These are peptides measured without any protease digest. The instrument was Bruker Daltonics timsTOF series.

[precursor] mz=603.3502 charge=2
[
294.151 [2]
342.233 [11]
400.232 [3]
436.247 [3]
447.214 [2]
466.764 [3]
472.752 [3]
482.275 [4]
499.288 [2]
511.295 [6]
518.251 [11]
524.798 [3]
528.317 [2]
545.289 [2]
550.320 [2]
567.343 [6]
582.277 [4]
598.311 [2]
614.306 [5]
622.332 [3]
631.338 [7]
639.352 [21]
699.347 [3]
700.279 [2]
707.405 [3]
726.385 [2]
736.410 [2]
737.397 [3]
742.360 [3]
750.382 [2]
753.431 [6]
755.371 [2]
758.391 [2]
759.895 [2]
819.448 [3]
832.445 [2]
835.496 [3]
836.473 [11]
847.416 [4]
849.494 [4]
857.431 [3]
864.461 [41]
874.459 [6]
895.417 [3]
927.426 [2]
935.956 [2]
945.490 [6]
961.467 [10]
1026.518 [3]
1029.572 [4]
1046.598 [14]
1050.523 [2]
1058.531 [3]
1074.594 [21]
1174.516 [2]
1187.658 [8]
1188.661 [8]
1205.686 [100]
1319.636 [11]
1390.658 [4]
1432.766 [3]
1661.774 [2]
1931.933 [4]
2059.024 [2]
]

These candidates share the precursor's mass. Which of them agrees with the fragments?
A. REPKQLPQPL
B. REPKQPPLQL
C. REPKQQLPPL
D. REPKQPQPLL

Choice D (REPKQPQPLL).

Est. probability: 99%
Ion assignments: 1205.686 p, 864.461 b7, 639.352 b5, 1074.594 b9, 1046.598 a9, 342.233 y3, 836.473 a7, 511.295 b4, 567.343 y5, 482.275 int(KQPQ), 436.247 int(PQPL), 622.332 b5-NH3, 472.752 b8-NH3(2+), 550.320 y5-NH3, 736.410 b6